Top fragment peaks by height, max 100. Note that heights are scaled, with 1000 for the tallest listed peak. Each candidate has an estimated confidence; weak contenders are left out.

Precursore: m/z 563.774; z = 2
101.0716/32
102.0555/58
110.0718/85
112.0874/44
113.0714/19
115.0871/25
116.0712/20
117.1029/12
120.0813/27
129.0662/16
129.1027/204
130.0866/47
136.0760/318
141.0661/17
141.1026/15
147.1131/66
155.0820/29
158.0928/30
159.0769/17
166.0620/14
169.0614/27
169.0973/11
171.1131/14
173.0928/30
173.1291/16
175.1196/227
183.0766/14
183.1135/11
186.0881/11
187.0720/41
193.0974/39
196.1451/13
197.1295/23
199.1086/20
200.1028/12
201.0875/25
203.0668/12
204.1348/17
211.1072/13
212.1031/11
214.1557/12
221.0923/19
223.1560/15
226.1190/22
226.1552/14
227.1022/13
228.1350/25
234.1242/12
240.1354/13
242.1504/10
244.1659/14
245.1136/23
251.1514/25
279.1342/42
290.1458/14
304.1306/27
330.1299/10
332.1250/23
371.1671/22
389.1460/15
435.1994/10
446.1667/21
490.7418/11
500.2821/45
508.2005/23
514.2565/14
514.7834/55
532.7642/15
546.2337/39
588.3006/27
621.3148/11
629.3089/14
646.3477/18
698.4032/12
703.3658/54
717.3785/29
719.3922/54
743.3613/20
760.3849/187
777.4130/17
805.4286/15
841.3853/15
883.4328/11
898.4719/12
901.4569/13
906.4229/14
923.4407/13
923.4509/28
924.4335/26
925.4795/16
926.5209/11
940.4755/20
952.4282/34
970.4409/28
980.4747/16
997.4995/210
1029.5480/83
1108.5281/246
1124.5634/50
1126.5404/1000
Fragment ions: y1 +R at 175.12 | y7 at 777.41 | y8 +Y at 940.48 | y9 +G at 997.50 | b2 +EG at 187.07 | b9 at 952.43 | y1-NH3 at 158.09 | y5-NH3 at 646.35 | y6-NH3 at 703.37 | y7-NH3 at 760.38 | y8-NH3 at 923.45 | y9-NH3 at 980.47 | y9-NH3(2+) at 490.74 | b2-H2O at 169.06 | b3-H2O at 332.13 | b4-H2O at 389.15 | b5-H2O at 446.17 | a1 at 102.06 | a2 at 159.08 | a9 at 924.43 | p at 1126.54 | immonium Q at 101.07 | immonium R-NH3 at 112.09 | immonium F at 120.08 | immonium Y at 136.08
Sequences that fit:
#1 EGYGGFRGQR [90%]
Modified residues: none; Formula: C48H71N17O15; Calculated monoisotopic mass: 1125.5316 Da; Matched intensity: 54%; Cleavages seen: 4 of 9; Source protein: Nucleolar RNA helicase 2 (DDX21, Q9NR30); Observed mass: 1125.533 Da; Residues the ladder does not order: G4-Q9

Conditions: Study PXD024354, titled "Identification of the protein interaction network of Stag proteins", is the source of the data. The biological source of the sample is Homo sapiens. Sample details: strain: HCT116 RAD21-mAID-mClover OsTIR1; material: chromatin-bound protein immunoprecipitate. Protease: trypsin. Data acquired on Q Exactive. Multiply charged fragments may be listed at their singly charged m/z, since the data were charge-deconvoluted.